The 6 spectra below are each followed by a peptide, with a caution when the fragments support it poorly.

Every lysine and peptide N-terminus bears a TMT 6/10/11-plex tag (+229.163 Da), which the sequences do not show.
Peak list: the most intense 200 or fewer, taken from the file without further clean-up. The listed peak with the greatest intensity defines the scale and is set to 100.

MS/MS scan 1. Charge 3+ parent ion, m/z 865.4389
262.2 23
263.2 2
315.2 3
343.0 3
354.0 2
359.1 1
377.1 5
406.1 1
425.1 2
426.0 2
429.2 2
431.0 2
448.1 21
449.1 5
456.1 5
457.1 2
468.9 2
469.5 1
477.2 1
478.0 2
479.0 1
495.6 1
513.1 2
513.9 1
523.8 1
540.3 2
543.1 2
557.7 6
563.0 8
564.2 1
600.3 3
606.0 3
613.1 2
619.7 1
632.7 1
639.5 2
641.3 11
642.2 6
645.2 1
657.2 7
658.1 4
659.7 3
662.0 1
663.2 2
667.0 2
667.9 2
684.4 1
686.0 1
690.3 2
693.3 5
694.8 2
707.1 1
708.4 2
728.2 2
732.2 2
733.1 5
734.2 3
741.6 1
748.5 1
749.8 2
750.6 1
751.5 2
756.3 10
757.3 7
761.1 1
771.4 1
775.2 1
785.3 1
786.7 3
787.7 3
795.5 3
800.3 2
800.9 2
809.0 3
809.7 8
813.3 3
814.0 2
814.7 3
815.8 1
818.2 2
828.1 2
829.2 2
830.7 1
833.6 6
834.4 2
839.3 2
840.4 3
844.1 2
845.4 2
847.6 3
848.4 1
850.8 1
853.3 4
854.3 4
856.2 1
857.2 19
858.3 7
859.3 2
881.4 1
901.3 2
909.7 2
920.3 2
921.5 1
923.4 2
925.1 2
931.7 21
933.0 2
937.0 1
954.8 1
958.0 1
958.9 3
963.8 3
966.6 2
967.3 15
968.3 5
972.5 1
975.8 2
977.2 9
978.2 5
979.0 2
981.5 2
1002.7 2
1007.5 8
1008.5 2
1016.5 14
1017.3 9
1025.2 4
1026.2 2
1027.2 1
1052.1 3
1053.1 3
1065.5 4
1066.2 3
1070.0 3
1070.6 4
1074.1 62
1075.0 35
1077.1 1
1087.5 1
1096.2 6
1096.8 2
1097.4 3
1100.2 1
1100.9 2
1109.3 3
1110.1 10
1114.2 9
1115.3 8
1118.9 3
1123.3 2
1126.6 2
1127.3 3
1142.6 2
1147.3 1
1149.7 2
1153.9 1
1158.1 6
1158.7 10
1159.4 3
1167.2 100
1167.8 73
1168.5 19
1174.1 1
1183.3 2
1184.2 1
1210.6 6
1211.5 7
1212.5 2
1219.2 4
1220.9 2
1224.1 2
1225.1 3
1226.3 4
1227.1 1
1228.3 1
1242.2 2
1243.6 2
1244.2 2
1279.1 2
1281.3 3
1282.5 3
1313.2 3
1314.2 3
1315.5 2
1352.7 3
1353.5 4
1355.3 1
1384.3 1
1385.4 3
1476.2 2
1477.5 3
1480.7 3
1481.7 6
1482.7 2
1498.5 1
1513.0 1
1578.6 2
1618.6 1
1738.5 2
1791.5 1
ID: no peptide assigned

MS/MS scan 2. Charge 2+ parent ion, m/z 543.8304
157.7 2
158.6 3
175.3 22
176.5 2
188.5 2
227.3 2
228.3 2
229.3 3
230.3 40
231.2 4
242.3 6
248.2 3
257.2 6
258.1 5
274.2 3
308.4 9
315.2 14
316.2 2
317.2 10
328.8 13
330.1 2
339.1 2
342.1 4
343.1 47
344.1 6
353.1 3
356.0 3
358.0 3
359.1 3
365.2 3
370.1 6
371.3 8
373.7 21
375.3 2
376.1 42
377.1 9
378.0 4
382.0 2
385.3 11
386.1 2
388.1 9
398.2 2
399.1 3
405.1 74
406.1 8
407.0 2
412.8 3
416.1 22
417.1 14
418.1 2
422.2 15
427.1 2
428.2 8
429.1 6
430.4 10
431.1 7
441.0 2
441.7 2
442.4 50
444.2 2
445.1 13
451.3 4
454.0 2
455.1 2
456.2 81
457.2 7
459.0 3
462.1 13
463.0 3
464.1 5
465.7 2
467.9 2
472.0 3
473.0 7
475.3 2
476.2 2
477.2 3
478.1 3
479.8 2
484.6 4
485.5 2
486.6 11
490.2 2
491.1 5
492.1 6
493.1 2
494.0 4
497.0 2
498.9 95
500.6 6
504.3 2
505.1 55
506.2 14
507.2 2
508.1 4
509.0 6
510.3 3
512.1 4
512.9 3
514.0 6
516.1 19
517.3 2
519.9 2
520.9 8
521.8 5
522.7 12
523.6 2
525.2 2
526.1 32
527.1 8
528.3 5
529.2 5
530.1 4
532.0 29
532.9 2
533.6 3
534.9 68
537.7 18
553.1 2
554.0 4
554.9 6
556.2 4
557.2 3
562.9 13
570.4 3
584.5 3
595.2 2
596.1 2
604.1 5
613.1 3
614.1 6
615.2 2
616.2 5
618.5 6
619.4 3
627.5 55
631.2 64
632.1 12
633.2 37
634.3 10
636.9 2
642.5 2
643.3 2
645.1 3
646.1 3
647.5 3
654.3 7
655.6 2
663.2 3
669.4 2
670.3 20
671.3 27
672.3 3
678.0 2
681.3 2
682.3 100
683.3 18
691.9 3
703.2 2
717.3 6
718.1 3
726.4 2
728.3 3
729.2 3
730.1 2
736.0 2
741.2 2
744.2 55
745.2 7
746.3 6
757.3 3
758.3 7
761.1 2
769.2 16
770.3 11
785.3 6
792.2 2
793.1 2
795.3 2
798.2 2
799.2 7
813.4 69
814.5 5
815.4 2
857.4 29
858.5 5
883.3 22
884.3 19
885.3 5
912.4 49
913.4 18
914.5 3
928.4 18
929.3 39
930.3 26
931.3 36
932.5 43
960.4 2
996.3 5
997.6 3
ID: LLPEMVR 35%
Fragment ions:
315.2 → a1
343.1 → b1
388.1 → y3-NH3
405.1 → y3
406.1 → y3+i
428.2 → a2
456.2 → b2
457.2 → b2+i
516.1 → y4-H2O
517.3 → y4-H2O+i
534.9 → precursor-H2O^2
613.1 → y5-H2O
631.2 → y5
632.1 → y5+i
682.3 → b4
683.3 → b4+i
744.2 → y6
745.2 → y6+i
813.4 → b5
814.5 → b5+i
912.4 → b6
913.4 → b6+i

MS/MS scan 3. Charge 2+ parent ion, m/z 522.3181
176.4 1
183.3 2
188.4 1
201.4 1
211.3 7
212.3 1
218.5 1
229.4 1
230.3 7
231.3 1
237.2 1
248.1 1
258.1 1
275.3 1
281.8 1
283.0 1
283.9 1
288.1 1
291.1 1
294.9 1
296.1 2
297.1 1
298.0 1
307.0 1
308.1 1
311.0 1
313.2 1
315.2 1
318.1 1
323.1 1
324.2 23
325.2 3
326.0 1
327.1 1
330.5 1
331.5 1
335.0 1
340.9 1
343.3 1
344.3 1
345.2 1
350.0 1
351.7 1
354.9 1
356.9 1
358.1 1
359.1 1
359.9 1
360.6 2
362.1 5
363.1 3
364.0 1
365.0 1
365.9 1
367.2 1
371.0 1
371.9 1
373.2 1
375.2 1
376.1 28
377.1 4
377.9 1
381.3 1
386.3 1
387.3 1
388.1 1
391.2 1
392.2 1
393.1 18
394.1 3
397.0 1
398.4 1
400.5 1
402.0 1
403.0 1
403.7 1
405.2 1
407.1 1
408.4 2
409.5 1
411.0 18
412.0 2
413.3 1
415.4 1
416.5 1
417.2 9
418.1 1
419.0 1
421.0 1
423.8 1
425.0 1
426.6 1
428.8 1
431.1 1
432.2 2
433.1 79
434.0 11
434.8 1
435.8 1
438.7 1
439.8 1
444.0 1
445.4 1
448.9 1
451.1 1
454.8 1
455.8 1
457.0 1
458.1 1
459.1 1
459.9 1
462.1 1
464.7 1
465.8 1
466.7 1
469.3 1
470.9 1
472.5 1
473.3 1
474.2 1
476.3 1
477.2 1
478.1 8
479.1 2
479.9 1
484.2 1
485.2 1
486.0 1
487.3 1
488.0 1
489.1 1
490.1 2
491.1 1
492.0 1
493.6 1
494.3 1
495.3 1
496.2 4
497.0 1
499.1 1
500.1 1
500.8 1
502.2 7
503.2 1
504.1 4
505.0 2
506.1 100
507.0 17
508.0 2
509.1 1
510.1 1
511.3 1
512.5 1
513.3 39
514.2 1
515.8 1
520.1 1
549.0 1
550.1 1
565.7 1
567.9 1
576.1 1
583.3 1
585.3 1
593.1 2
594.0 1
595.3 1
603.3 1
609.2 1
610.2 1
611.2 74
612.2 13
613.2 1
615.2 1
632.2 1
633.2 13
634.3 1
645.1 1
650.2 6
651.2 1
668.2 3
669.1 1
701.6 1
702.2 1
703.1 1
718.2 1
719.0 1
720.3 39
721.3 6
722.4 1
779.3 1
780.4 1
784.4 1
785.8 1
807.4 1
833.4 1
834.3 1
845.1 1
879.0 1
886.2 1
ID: unknown

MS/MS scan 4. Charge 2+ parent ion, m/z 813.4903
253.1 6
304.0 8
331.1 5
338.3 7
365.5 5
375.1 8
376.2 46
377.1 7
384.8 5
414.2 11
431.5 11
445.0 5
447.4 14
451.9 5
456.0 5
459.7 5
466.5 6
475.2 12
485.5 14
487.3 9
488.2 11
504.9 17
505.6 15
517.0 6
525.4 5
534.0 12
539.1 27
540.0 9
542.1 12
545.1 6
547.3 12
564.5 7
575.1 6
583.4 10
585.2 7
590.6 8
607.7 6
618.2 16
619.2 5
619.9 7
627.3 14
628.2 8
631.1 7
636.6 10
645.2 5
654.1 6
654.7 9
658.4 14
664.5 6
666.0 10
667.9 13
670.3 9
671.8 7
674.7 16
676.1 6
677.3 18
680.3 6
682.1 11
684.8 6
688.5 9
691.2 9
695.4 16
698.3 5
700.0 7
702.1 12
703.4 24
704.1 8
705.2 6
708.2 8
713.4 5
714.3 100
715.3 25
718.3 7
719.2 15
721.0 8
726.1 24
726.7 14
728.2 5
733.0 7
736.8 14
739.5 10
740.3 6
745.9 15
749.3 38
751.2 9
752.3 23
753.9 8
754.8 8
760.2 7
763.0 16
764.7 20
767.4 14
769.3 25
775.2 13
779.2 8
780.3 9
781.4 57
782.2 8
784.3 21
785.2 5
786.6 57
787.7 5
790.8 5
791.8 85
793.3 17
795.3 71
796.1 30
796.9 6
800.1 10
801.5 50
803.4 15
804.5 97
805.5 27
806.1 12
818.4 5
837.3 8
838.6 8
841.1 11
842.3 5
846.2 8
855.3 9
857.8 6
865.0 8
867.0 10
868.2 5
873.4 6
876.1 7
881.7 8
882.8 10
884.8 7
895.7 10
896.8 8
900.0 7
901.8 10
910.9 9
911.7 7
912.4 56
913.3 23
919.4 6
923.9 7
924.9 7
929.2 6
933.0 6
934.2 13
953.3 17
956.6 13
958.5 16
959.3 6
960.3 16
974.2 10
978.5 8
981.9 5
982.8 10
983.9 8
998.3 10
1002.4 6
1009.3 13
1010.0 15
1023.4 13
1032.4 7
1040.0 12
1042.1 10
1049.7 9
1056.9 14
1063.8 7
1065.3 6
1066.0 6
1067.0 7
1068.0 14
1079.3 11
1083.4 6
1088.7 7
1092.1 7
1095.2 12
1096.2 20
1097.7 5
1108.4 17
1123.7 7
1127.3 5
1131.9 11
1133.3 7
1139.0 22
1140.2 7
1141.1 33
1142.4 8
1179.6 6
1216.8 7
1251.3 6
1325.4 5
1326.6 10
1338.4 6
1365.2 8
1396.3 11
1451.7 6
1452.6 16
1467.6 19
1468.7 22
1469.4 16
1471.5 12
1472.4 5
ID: ALQQNGAPGIAK 85%
Error: -0.4 ppm | Bond coverage: 7 of 11
Fragment ions:
376.2 → y1
377.1 → y1+i
414.2 → b2
447.4 → y2
542.1 → b3
670.3 → b4
714.3 → y5
715.3 → y5+i
767.4 → b5-NH3
784.3 → b5
785.2 → b5+i
804.5 → precursor-H2O^2
912.4 → b7
913.3 → b7+i
956.6 → y8
1179.6 → b10

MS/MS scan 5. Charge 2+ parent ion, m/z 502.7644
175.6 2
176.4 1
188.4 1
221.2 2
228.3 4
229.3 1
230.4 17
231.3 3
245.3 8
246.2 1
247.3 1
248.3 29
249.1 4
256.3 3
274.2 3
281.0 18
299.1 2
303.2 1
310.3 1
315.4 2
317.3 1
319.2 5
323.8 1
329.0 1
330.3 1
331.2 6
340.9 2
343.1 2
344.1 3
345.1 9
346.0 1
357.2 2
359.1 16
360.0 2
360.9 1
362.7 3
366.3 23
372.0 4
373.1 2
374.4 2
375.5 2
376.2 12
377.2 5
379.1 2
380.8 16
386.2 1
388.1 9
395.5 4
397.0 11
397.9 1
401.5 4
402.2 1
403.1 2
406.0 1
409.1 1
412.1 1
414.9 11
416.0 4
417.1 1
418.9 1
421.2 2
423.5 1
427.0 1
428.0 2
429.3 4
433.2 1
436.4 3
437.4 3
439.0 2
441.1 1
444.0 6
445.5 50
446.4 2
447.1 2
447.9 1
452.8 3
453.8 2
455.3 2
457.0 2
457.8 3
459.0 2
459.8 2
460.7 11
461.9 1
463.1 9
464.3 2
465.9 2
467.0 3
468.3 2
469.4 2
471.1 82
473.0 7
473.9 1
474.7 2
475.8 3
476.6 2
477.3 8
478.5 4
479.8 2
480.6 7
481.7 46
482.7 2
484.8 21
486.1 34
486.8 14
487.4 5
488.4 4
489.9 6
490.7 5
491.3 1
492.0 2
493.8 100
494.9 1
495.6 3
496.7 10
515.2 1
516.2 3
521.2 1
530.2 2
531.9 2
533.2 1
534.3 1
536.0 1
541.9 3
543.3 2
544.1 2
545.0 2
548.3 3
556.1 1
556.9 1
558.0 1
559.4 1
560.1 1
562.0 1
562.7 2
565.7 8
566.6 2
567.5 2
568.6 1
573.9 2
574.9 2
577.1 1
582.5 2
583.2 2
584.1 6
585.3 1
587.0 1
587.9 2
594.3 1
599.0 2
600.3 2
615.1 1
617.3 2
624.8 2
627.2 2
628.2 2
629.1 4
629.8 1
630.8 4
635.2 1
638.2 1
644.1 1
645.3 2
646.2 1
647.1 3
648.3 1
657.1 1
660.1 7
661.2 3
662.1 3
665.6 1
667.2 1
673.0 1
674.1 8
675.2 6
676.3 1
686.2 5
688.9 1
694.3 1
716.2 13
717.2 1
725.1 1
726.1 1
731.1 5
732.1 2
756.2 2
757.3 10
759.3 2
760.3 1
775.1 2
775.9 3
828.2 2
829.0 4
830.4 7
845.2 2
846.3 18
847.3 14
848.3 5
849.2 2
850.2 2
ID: DAEDAVR 35%
Fragment ions:
274.2 → y2
345.1 → b1 or y3
388.1 → a2
493.8 → precursor-H2O^2
830.4 → b6

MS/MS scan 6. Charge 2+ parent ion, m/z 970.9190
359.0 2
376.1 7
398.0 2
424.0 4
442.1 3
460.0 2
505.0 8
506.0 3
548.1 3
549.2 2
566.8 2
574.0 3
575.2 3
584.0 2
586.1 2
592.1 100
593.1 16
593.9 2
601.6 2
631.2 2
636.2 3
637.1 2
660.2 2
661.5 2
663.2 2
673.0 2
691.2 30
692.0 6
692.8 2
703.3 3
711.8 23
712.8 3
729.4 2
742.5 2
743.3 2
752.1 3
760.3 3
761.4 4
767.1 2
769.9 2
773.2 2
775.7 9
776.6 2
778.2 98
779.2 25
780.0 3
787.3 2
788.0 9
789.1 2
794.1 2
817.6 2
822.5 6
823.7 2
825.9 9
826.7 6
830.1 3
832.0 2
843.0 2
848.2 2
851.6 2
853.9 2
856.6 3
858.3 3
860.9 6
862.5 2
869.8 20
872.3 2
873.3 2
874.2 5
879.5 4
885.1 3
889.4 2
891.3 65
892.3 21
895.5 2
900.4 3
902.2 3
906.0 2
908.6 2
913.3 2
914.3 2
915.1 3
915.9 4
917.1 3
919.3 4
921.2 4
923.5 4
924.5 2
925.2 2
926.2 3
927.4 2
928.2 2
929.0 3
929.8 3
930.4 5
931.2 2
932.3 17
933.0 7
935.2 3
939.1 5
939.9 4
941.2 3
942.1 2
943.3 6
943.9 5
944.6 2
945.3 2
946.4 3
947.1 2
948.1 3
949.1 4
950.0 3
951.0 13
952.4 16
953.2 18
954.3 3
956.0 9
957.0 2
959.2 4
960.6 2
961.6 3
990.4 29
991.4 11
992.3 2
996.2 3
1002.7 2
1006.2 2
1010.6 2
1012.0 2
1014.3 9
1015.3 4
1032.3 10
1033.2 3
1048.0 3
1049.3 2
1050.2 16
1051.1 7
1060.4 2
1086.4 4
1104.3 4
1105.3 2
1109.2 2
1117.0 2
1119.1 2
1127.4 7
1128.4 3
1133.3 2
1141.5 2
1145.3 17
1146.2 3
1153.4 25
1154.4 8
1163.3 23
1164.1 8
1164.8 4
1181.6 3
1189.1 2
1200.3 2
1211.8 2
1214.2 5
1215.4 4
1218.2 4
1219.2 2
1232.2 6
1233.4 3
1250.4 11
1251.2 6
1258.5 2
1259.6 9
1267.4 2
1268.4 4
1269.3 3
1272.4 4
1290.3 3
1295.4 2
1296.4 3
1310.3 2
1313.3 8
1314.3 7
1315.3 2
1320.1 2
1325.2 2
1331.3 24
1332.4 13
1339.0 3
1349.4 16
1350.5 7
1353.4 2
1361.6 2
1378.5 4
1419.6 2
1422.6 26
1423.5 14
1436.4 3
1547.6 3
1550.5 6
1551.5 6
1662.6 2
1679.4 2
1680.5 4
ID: no peptide assigned

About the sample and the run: This sample is of Homo sapiens origin. The study asks why CRKL amplification drives acral melanoma and identifies CRKL interaction partners by immunoprecipitation mass spectrometry. A melanoma cell line overexpressing V5-tagged CRKL was compared with one overexpressing untagged CRKL, with anti-V5 pull-downs in replicates combined into one TMT11-plex set. Sample details: strain: WM3918; material: melanoma cells; genotype: CRKL overexpression; extract: anti-V5 immunoprecipitation; multiplexed groups: V5-tagged CRKL bait (6 replicates) and untagged CRKL control (5 replicates). Proteins were digested with trypsin. Tandem mass spectra were obtained on Orbitrap Fusion Lumos by means of CID fragmentation. The fragment scans are low resolution (about ±0.5 m/z).